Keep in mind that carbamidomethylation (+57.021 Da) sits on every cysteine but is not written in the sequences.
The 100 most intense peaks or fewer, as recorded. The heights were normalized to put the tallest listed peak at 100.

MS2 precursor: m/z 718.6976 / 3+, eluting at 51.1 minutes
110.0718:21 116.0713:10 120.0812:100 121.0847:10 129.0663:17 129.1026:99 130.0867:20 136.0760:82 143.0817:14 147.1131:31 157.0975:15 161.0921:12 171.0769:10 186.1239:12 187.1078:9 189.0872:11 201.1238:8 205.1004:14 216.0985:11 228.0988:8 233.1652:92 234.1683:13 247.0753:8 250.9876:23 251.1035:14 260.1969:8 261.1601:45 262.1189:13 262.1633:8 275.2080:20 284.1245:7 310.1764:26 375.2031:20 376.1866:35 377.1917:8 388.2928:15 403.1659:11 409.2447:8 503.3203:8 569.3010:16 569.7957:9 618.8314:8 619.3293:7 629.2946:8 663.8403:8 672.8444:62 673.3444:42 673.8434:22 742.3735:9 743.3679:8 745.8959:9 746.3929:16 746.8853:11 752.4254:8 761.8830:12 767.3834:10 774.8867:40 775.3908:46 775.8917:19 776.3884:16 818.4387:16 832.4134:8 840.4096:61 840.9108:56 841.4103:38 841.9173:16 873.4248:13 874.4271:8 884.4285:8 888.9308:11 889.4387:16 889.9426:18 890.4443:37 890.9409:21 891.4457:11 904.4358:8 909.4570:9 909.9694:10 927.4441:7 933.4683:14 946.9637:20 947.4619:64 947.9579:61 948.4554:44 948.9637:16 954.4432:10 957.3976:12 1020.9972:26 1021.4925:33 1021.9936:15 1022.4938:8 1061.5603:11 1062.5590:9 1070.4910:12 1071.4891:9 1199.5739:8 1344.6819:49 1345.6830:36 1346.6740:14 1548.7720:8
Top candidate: IFNVMGFPADKDWEDIKK with an M+1 precursor (65%); or IFN(deam)VMGFPADKDWEDIKK (20%)
From protein: Cyclin-dependent kinase 8 (CDK8, P49336)
Residues: 255-272
Protein's organism: Homo sapiens
Assigned peaks for the first candidate:
120.0812,immonium F
121.0847,immonium F isotope
129.1026,y_1-H2O
130.0867,y_1-NH3
147.1131,y_1
233.1652,a_2
234.1683,a_2 isotope
261.1601,b_2
262.1633,b_2 isotope
275.2080,y_2
284.1245,internal PAD
375.2031,b_3
388.2928,y_3
503.3203,y_4
663.8403,y_11-H2O++
672.8444,y_11++
673.3444,y_11++ isotope
673.8434,y_11++ 2nd isotope
774.8867,y_13++
775.3908,y_13++ isotope
775.8917,y_13++ 2nd isotope
776.3884,y_13++ 3rd isotope
818.4387,y_6
840.4096,y_14++
840.9108,y_14++ isotope
841.4103,y_14++ 2nd isotope
841.9173,y_14++ 3rd isotope
933.4683,y_7
946.9637,y_16++
947.4619,y_16++ isotope
947.9579,y_16++ 2nd isotope
948.4554,y_16++ 3rd isotope
1061.5603,y_8
1062.5590,y_8 isotope
1344.6819,y_11
1345.6830,y_11 isotope
1548.7720,y_13

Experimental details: Material from Homo sapiens was analysed. enzyme=trypsin. MS/MS fragmentation: HCD.